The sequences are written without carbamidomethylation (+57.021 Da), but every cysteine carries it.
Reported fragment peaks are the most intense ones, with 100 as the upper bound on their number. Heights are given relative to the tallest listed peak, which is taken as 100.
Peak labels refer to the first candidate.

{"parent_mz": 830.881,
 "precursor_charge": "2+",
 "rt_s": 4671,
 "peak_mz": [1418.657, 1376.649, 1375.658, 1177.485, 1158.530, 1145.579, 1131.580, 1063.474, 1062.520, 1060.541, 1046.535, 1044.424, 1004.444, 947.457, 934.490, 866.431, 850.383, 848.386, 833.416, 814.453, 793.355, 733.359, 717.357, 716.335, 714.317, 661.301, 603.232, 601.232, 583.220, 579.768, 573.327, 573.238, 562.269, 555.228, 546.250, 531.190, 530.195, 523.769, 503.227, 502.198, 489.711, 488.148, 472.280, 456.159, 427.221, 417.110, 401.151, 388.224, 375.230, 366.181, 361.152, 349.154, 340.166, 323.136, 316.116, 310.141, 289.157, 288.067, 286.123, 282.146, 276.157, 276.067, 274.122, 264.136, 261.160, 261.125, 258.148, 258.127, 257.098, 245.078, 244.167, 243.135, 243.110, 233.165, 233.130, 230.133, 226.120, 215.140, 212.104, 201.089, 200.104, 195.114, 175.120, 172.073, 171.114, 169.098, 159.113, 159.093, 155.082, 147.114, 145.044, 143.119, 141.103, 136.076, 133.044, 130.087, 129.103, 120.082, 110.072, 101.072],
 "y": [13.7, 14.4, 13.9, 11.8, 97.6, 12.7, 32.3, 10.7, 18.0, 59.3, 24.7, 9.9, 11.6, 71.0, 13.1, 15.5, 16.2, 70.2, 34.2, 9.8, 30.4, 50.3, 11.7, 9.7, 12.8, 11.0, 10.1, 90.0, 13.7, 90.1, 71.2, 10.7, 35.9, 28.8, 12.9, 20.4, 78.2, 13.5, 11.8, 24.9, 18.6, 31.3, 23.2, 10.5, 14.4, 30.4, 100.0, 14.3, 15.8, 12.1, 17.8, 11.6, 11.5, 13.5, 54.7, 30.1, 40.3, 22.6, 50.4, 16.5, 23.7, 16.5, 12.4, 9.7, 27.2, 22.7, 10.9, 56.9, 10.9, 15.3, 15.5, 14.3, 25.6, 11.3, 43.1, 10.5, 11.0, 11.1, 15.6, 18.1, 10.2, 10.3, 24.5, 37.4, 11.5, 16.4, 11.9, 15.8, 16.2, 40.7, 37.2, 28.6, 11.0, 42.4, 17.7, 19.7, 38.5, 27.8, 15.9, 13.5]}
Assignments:
| m/z | ion |
|---|---|
| 175.120 | y1 |
| 793.355 | y6 |
| 1004.444 | y8 |
| 1158.530 | y10 |
| 579.768 | y10(2+) |
| 661.301 | y11(2+) |
| 1418.657 | y12 |
| 172.073 | b2 |
| 243.110 | b3 |
| 340.166 | b4 |
| 503.227 | b5 |
| 323.136 | b4-17 |
| 850.383 | b9-18 |
| 101.072 | imm Q |
| 136.076 | imm Y |
Putative peptide: GNAPYPGPNPQMMMR (very high)
Mods: none
Chemical formula: C70H109N21O20S3
Explained intensity: 18%
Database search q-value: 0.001
Protein: Polyadenylate-binding protein, cytoplasmic and nuclear (PAB1, Q5AI15)
Position in protein: 463-477
Neutral mass: 1659.747 Da

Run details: The analysed material came from Candida albicans. Digestion of the proteins employed trypsin. Acquisition details: instrument LTQ Orbitrap Elite, fragmentation HCD.